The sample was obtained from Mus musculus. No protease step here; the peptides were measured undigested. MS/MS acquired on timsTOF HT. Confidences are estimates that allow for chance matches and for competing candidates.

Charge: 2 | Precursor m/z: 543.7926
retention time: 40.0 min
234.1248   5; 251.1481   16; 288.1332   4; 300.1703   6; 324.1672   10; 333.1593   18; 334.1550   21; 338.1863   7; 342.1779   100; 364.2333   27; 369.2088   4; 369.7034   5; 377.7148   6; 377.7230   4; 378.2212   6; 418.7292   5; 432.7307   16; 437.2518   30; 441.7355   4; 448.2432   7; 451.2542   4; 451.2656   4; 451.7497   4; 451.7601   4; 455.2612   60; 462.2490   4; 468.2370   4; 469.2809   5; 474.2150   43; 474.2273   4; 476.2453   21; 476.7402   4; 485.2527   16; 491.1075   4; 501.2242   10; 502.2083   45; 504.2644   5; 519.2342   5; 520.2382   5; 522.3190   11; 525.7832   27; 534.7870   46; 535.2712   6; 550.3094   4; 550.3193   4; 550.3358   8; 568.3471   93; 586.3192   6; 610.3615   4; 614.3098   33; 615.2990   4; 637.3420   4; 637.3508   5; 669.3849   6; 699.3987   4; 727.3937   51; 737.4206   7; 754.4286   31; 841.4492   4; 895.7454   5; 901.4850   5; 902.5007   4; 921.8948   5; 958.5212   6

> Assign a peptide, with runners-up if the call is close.
QGFWLIHSV
Match probability: 99%
Runners-up: nothing close

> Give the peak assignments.
300.1703 (WL internal) | 324.1672 (y3-H2O) | 333.1593 (b3) | 334.1550 (FW internal) | 342.1779 (y3) | 364.2333 (LIH internal) | 377.7148 (y6++) | 432.7307 (b7-H2O++) | 437.2518 (y4-H2O) | 441.7355 (b7++) | 451.2542 (y7++) | 451.2656 (LIHS internal) | 451.7601 (y7++ isotope) | 455.2612 (y4) | 476.2453 (b8-H2O++) | 476.7402 (b8-NH3++) | 485.2527 (b8++) | 501.2242 (b4-H2O) | 502.2083 (b4-NH3) | 504.2644 (GFWL internal) | 519.2342 (b4) | 534.7870 (parent-H2O++) | 535.2712 (parent-NH3++) | 550.3193 (WLIH internal) | 550.3358 (y5-H2O) | 568.3471 (y5) | 614.3098 (b5-H2O) | 615.2990 (b5-NH3) | 727.3937 (b6-H2O) | 754.4286 (y6) | 901.4850 (y7) | 958.5212 (y8)